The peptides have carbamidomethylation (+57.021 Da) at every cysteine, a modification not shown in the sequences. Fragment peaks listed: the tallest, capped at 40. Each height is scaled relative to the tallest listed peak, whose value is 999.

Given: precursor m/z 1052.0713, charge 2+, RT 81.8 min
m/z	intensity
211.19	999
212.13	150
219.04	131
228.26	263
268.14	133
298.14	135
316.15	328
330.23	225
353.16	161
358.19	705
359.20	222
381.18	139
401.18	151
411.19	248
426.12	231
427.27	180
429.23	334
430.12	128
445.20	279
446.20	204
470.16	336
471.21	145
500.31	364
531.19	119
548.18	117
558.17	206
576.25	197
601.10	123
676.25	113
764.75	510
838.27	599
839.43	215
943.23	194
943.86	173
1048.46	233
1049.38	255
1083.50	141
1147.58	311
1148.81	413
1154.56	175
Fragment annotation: 446.20 = y_4, 676.25 = y_6 +TE, 1048.46 = y_9 +MQL, 1147.58 = y_10 +V, 764.75 = y_14 2+, 838.27 = y_15 2+ +F, 943.23 = y_17 2+ +PL, 219.04 = b_2 +SM, 316.15 = b_3 +P, 429.23 = b_4 +L, 576.25 = b_5 +F, 298.14 = b_3-H2O, 411.19 = b_4-H2O, 401.18 = a_4, 548.18 = a_5, 558.17 = b_5-H2O or y_5-NH3, 430.12 = b_4 M+1
Sequence: SMPLFPIGIVMQLTELSAR (confidence 90%)
PTMs: none; Formula: C95H159N23O26S2; Calculated monoisotopic mass: 2102.1268 Da; Error: +0.6 ppm; Share of listed intensity explained: 40%; Backbone bonds with an ion: 8 of 18; Species: Bacillus subtilis

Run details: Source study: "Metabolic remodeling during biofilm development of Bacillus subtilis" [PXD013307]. The biological material was derived from Bacillus subtilis subsp. subtilis NCIB 3610 = ATCC 6051 = DSM 10. Conditions of this sample: strain: NCIB 3610; material: pellicle biofilm cells; time: 32 h. The proteins underwent trypsin digestion. Fragmentation technique: HCD. Expect fragment mass errors of up to 0.5 m/z.